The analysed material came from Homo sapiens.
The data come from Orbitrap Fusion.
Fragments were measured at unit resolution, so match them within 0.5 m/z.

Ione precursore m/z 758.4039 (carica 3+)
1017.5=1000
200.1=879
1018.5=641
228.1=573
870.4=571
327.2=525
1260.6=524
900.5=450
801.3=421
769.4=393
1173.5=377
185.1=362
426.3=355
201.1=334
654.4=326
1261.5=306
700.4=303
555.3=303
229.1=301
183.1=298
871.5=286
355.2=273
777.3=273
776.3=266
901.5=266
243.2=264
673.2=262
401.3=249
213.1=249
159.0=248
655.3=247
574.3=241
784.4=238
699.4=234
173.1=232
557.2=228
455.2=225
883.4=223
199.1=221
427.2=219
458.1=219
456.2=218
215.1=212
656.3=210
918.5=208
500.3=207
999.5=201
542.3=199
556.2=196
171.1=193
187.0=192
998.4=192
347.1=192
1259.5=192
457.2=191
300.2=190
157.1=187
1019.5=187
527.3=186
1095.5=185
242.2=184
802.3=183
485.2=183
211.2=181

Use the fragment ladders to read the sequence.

The precursor's neutral mass is 2272.190 Da, given m/z 758.4039 and charge 3+.

y-ion ladder, read starting at the C-terminus, from H2O plus a proton (19.018):
y? 355.2: +336.2 = a gap (residues unknown)
y? 426.3: +71.1 = A
y? 555.3: +129.0 = E
y? 654.4: +99.1 = V
y? 769.4: +115.0 = D
y? 870.4: +101.0 = T
y? 1017.5: +147.1 = F
y? 1173.5: +156.0 = a gap that fits R, or G + V (order open)
y? 1260.6: +87.1 = S
What is left from the last y ion to MH+: 1012.6 = a gap (residues unknown)

Reading from the N-terminal end, the b series starts at a proton (1.007):
b2 228.1: +227.1 = a gap that fits A + R, or K/Q + V, or L/I + N (order open)
b3 327.2: +99.1 = V
b4 455.2: +128.0 = K/Q
b5 542.3: +87.1 = S
b6 673.2: +130.9 = M
b7 801.3: +128.1 = K/Q
b8 900.5: +99.2 = V

Across the two ladders, b 900.5 to the complement of y 1260.6: 113.1 = L/I

Result: <gap 227.1>V(K/Q)SM(K/Q)VLS<gap 156.0>FTDVEA<gap 336.2>, incomplete where a mass is shown. Read L as L or I.

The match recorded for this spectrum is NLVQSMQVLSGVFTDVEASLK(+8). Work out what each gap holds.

227.1 Da is NL, whose residues add up to 227.127.
156.0 Da is GV, whose residues add up to 156.090.
336.2 Da is SLK(+8), whose residues add up to 336.225.
Total: 2272.186 Da calculated, 2272.190 Da from the precursor.

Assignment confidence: 0.99
Peak identities:
1017.5  y9
200.1  a2
1018.5  y9+i
228.1  b2
870.4  y8
327.2  b3
1260.6  y12
900.5  b8
801.3  b7
769.4  y7
1173.5  y11
426.3  y4
654.4  y6
1261.5  y12+i
555.3  y5
871.5  y8+i
355.2  y3
901.5  b8+i
673.2  b6
784.4  b7-17
455.2  b4
883.4  b8-17
999.5  y9-18
542.3  b5
802.3  b7+i
211.2  b2-17